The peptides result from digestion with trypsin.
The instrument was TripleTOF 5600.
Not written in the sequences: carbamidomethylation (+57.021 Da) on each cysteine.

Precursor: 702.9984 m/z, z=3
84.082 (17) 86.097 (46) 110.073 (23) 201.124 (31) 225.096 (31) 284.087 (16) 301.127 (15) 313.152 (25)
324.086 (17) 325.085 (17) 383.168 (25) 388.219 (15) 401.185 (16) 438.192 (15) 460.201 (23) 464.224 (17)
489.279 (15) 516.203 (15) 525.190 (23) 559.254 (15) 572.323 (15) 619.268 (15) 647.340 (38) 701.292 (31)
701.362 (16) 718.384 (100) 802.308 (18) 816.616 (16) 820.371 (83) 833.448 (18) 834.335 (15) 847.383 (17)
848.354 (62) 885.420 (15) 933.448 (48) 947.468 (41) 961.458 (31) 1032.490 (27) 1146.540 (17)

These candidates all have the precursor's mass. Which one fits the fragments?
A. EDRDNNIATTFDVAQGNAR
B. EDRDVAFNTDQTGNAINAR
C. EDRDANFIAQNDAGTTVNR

C.

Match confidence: 99%
Ions assigned:
imm L/I: 86.097
int TV: 201.124
b3-H2O: 383.168
b3: 401.185
y4: 489.279
b4: 516.203
y5-H2O: 572.323
y6: 647.340
b6: 701.292
y7-NH3: 701.362
y7: 718.384
b7: 848.354
y9: 947.468
b9: 1032.490
y11: 1146.540